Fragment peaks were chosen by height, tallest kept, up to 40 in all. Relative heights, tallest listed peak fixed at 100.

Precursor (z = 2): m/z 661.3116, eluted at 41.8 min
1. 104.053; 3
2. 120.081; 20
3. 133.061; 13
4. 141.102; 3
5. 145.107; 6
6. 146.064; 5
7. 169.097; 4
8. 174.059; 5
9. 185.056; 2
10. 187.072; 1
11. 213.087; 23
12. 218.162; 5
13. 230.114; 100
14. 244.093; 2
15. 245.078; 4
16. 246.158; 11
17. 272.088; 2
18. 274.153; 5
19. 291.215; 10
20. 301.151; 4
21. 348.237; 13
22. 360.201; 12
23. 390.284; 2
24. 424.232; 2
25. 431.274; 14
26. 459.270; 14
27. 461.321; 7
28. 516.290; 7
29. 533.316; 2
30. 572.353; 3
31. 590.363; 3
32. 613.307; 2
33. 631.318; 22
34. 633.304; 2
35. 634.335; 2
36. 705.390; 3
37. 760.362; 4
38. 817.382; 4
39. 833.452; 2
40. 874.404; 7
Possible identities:
1. [+42.0106]-MNNSGADEIGK[+144.1021], probability 99%
Mass error: -1.1 ppm
Matched intensity: 15%
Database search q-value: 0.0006
Protein match: DAZ-associated protein 1 (DAZAP1, Q96EP5)
Species: Homo sapiens
Residues whose order the peaks leave open: N2-S4, G5-A6
Assignments:
291.215 y1
348.237 y2
461.321 y3
590.363 y4
705.390 y5
833.452 y7
174.059 b1
572.353 y4-H2O
146.064 a1
104.053 M immonium

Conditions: Sample origin: Homo sapiens. The protein sample was treated with trypsin for digestion. Data acquired on LTQ Orbitrap Velos.